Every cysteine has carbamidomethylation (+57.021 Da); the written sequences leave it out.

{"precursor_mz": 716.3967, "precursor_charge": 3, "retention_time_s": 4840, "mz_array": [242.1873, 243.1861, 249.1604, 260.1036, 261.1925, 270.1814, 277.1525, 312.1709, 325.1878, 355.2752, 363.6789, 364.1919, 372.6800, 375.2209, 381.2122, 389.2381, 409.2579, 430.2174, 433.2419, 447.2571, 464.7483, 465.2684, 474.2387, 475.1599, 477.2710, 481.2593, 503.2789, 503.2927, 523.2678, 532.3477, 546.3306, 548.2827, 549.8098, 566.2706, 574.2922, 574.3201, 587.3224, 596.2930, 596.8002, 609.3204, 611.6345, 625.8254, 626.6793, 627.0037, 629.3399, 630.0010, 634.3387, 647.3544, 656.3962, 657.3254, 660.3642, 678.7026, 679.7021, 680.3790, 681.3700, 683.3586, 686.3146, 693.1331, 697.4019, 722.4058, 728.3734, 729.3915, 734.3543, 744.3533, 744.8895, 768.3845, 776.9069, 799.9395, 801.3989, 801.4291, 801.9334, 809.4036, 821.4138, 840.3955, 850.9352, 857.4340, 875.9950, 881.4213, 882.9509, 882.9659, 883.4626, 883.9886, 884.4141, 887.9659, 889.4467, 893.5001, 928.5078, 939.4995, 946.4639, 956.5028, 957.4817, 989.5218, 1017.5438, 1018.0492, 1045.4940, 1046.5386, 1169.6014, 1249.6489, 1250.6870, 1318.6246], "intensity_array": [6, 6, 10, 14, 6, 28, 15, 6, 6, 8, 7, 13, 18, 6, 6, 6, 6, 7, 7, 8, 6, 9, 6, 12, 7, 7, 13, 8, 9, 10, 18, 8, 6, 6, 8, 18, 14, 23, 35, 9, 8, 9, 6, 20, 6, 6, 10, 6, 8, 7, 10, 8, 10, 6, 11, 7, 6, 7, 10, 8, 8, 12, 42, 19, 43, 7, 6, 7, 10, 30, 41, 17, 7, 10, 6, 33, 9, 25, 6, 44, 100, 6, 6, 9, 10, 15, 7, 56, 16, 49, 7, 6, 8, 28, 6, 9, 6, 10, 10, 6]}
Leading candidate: LGVIYLSLDKVHEALDAYK
Probability correct: 99%
Mods: none | Elemental formula: C100H159N23O29 | Monoisotopic mass: 2146.1674 Da | Error: +0.4 ppm | Explained intensity: 29% | Bond coverage: 11 of 18 | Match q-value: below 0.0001
Fragment matches: a3 242.1873 | b3 270.1814 | y3-NH3 364.1919 | y3 381.2122 | int. GVIY 433.2419 | int. IYLS 477.2710 | y9++ 523.2678 | b5 546.3306 | y10++ 587.3224 | y5 609.3204 | y18+++ 678.7026 | y13++ 744.8895 | y14++ 801.4291 | y14++ isotope 801.9334 | y7 809.4036 | y15++ 882.9659 | b16++ 883.9886 | y16++ 939.4995 | y8 946.4639 | y18++ 1017.5438
Further peaks fit a co-eluting peptide: CVLFHSLVPNVFCAGADLK/3 at m/z 716.36, with y3 375.2209 | y5 503.2789 | y6 574.3201 | y7 734.3543 | b6 744.3533 | b7 857.4340 | y8 881.4213 | b8 956.5028

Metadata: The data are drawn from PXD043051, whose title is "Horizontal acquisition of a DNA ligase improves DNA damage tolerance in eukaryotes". The analysed material came from Adineta vaga. Protease for the digest: trypsin. Run on timsTOF Pro.